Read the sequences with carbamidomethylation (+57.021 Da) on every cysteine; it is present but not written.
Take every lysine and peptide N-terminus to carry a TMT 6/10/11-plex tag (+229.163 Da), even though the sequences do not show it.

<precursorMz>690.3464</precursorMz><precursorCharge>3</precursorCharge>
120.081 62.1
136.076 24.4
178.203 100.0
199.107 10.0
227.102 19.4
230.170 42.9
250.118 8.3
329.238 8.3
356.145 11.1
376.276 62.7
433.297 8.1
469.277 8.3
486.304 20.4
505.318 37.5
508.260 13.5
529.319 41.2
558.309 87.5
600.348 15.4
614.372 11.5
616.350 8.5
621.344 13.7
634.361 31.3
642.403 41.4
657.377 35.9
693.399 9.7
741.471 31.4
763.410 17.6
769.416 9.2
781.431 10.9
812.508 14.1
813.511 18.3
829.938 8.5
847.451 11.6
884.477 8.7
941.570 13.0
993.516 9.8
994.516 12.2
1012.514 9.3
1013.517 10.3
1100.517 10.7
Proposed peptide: VNDVPEEFM[+15.9949]YNPLTR
ID confidence: 99%
PTMs: oxidation on M9
Intensity explained: 40%
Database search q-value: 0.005
Taxon: Mus musculus
Residues the ladder does not order: N2-D3, P5-E7, F8-M9, P12-R15
Peak identities:
120.081 62.1 (imm F)
136.076 24.4 (imm Y)
178.203 100.0 (unknown)
199.107 10.0 (unknown)
227.102 19.4 (unknown)
230.170 42.9 (cleaved tag)
250.118 8.3 (unknown)
329.238 8.3 (b1)
356.145 11.1 (internal PEE)
376.276 62.7 (unknown)
433.297 8.1 (unknown)
469.277 8.3 (y4-NH3)
486.304 20.4 (y4)
505.318 37.5 (unknown)
508.260 13.5 (unknown)
529.319 41.2 (unknown)
558.309 87.5 (b3)
600.348 15.4 (y5)
614.372 11.5 (unknown)
616.350 8.5 (unknown)
621.344 13.7 (unknown)
634.361 31.3 (unknown)
642.403 41.4 (unknown)
657.377 35.9 (b4)
693.399 9.7 (unknown)
741.471 31.4 (unknown)
763.410 17.6 (y6)
769.416 9.2 (unknown)
781.431 10.9 (unknown)
812.508 14.1 (unknown)
813.511 18.3 (unknown)
829.938 8.5 (unknown)
847.451 11.6 (unknown)
884.477 8.7 (unknown)
941.570 13.0 (unknown)
993.516 9.8 (y8-CH4SO)
994.516 12.2 (y8-CH4SO isotope)
1012.514 9.3 (b7)
1013.517 10.3 (b7 isotope)
1100.517 10.7 (unknown)
Likely also present: AVEIVAQEM[+15.9949]M[+15.9949]TDLPSTFEEK, charge 4, m/z 690.35; its peaks: y1 376.276, y2 505.318, b3 529.319, y3 634.361, b4 642.403, b5 741.471, y4 781.431, b6 812.508

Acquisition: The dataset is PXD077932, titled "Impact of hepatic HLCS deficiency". Species: Mus musculus. Sample details: run type: fraction series; material: liver; genotype: Hlcs floxed; time: 24 h fasted; tmt mix: eGFP-injected control and iCre-injected Hlcs liver knockout; fraction: 15. The sample was digested using trypsin. MS instrument: Orbitrap Fusion Lumos | fragmentation: HCD.